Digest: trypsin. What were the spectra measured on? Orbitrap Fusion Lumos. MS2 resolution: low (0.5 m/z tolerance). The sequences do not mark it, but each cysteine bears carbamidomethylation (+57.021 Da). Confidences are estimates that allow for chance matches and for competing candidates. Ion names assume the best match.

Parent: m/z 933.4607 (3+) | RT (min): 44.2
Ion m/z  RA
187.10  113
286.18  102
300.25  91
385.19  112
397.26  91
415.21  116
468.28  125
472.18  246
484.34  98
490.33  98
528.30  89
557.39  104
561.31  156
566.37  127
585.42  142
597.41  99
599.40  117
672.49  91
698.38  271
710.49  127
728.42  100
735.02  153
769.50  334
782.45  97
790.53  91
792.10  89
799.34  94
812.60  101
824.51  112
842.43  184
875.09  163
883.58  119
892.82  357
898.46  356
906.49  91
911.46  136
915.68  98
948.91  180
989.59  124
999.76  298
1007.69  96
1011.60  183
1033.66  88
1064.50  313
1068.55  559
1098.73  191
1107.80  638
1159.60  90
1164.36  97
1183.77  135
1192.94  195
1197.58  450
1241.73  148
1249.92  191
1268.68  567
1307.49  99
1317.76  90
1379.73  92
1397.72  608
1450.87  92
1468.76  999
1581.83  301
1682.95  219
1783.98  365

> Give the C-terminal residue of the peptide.
R, arginine.

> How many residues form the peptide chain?
27 residues long.

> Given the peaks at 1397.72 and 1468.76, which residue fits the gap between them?
The observed gap, 71.04, agrees with the residue mass of alanine (A), 71.04.

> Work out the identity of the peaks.
y4+ 490.33, y5+ +A 561.31, y6+ +H 698.38, y7+ +A 769.50, y7++ 385.19, y8+ +E 898.46, y9+ +L 1011.60, y10+ +G 1068.55, y11+ +E 1197.58, y11++ 599.40, y12+ +A 1268.68, y13+ +E 1397.72, y14+ +A 1468.76, y14++ 735.02, y15+ +L 1581.83, y15+++ 528.30, y16+ +T 1682.95, y17+ +T 1783.98, y17++ 892.82, y18++ +I 948.91, y19++ +T 999.76, y20++ +E 1064.50, y21++ +S 1107.80, y22++ +L 1164.36, y23++ +G 1192.94, b2+ +DA 187.10, b3+ +L 300.25, b4+ +D 415.21, b5+ +G 472.18, b6+ +L 585.42, b7+ +S 672.49, y13-H2O+ 1379.73, y15-H2O++ 782.45, y17-H2O++ 883.58, y21-H2O++ 1098.73, y23-H2O++ 1183.77, b4-H2O+ 397.26

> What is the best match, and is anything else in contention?
DALDGLSETITTLAEAEGLEAHAESVR (prob. 0.99)